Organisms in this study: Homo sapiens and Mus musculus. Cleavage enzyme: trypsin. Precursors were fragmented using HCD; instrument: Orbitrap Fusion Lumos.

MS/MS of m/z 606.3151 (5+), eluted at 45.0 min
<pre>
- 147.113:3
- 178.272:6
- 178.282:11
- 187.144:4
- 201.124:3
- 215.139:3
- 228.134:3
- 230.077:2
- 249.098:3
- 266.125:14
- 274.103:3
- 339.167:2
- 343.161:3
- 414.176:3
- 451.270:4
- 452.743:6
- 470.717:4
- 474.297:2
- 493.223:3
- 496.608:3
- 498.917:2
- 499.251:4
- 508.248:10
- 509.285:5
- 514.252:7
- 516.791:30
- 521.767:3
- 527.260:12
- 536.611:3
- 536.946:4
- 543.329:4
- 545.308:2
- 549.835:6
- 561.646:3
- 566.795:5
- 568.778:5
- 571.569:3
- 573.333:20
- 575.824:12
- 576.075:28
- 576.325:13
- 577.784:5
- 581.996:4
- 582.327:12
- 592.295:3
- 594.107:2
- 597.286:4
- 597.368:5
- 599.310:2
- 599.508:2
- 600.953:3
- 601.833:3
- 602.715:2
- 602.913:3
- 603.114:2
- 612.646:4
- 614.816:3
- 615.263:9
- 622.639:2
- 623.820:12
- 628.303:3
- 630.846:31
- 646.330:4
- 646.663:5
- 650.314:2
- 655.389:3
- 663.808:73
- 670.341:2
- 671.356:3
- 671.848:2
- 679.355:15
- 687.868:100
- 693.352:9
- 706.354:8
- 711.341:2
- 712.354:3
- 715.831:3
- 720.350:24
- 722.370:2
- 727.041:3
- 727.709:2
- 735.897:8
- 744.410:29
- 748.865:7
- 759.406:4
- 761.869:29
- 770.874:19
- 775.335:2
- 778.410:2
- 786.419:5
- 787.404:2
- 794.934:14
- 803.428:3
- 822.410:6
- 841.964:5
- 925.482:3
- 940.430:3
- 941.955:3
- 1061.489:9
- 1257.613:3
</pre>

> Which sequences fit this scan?
* HQPDHPDLLTGDLTLNDIMTRVNAGRK (very high, 99%)

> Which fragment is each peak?
y(1) = 147.11, int(LT-CO) = 187.14, int(LT) = 215.14, int(LN) = 228.13, int(ND) = 230.08, b(2)-NH3 = 249.10, b(2) = 266.13, int(TGD) = 274.10, int(LND) = 343.16, b(7)++ = 414.18, y(8)++ = 451.27, b(8)++ = 470.72, y(13)+++ = 496.61, b(14)+++ = 514.25, y(9)++ = 516.79, b(9)++ = 527.26, b(10)-H2O++ = 568.78, y(10)++ = 573.33, b(10)++ = 577.78, b(11)-H2O++ = 597.29, precursor-H2O^5 = 602.72, precursor-NH3^5 = 602.91, precursor-NH3^5 isotope = 603.11, b(5) = 615.26, b(17)+++ = 628.30, y(11)++ = 630.85, b(12)++ = 663.81, y(12)-NH3++ = 679.36, y(12)++ = 687.87, b(13)-H2O++ = 711.34, b(13)++ = 720.35, y(13)-NH3++ = 735.90, y(13)++ = 744.41, b(14)-H2O++ = 761.87, b(14)++ = 770.87, y(14)-NH3++ = 786.42, y(14)++ = 794.93, b(8) = 940.43, b(17)++ = 941.96

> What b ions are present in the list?
b2, b5, b7, b8, b9, b10, b12, b13, b14 and b17.

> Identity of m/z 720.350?
It is b(13)++ at m/z 720.350: the first 13 residues (HQPDHPDLLTGDL), charge 2+.

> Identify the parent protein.
Nuclear factor related to kappa-B-binding protein (NFRKB, Q6P4R8, Homo sapiens), residues 270 to 296.

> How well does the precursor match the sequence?
Error in ppm: +1.2 (calculated m/z 606.3144).